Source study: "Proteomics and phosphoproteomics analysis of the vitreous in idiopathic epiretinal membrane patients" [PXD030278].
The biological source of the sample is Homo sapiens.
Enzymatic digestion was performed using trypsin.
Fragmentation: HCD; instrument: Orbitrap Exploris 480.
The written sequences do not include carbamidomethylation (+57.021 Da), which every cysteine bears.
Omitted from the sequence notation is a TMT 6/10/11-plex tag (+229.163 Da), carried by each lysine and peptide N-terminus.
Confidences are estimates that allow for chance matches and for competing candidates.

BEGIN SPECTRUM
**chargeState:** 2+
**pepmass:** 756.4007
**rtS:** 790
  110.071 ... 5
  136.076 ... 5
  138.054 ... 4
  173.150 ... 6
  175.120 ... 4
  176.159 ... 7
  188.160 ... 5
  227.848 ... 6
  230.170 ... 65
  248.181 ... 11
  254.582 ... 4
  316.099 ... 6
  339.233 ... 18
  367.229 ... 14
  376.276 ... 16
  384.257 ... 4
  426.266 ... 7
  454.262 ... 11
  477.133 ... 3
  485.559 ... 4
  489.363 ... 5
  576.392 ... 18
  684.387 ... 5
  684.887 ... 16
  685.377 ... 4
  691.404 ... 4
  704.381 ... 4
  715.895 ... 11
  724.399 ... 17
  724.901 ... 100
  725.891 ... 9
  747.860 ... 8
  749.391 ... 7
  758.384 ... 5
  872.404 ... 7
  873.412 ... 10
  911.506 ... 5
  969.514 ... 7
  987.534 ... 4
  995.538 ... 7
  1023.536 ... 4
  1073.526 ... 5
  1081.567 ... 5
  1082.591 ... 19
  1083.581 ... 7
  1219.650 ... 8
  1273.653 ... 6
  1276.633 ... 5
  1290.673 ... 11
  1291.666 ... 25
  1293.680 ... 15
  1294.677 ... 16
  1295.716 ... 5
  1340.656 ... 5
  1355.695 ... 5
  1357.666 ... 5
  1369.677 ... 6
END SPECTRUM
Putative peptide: HSM(+15.99)GYDSLK
P(correct): 0.99
Runners-up: none close
Molecular formula: C60[13C]8H108N14[15N]2O20S; Calculated monoisotopic mass: 1510.7856 Da; Error: +0.9 ppm; Intensity explained: 31%; Backbone bonds with an ion: 6 of 8; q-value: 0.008; Protein's organism: Homo sapiens; Observed mass: 1510.787 Da; Stretches of unproven order: G4-D6
Interpreted peaks: 230.170 = intact tag, 576.392 = y3+, 339.233 = a1+, 724.399 = parent-CH4SO++, 376.276 = y1+, 367.229 = b1+, 454.262 = b2+, 426.266 = a2+, 1081.567 = y8-CH4SO+, 110.071 = imm H, 911.506 = y6+, 489.363 = y2+, 136.076 = imm Y